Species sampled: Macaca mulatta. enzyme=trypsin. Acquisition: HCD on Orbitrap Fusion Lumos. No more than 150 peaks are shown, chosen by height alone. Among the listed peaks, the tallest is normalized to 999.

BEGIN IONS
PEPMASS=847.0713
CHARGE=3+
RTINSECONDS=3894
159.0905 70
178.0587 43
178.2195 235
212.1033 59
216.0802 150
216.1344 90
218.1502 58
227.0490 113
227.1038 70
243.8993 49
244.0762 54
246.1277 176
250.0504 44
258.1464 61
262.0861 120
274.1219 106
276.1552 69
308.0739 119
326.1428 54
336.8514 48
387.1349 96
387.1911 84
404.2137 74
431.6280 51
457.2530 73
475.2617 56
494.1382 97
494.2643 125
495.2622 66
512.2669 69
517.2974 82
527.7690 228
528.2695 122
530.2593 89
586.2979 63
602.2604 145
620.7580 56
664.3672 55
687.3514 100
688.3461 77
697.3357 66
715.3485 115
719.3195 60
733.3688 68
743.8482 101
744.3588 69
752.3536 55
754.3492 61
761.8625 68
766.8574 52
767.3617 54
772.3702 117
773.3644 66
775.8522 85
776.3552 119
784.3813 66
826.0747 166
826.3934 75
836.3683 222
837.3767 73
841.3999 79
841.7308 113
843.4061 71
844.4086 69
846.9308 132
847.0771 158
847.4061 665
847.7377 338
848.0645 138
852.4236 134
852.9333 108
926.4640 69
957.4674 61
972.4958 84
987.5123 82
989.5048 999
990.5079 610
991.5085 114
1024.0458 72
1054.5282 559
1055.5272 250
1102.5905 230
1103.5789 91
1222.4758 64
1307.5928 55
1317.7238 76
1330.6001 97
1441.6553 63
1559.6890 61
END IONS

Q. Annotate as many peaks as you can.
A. 276.1552 y2 +EK, 404.2137 y3 +Q, 517.2974 y4 +L, 664.3672 y5 +F, 989.5048 y8 +PNN, 1102.5905 y9 +L, 1317.7238 y11 +SK, 852.4236 y14 2+ +PEC[+57.0215], 308.0739 b2 +C[+57.0215]M[+15.9949], 494.1382 b4 +AD, 836.3683 b7 +KTL, 719.3195 b12 2+, 775.8522 b13 2+ +L, 258.1464 y2-H2O, 387.1911 y3-NH3, 244.0762 b2-CH4SO, 772.3702 b7-CH4SO, 766.8574 b13-H2O 2+, 841.3999 precursor-NH3 3+, 847.0771 precursor 3+, 387.1349 internal PEC[+57.0215], 586.2979 internal PNNFL, 602.2604 internal PEC[+57.0215]SK, 715.3485 internal PEC[+57.0215]SKL, 767.3617 b13-H2O 2+ iso1, 776.3552 b13 2+ iso1, 837.3767 b7 iso1, 841.7308 precursor-NH3 3+ iso1, 990.5079 y8 iso1, 991.5085 y8 iso2

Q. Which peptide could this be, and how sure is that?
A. {"C[+57.0215]M[+15.9949]ADKTLPEC[+57.0215]SKLPNNFLQEK": 0.99}

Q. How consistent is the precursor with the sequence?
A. +0.2 ppm, based on a calculated m/z of 847.0712.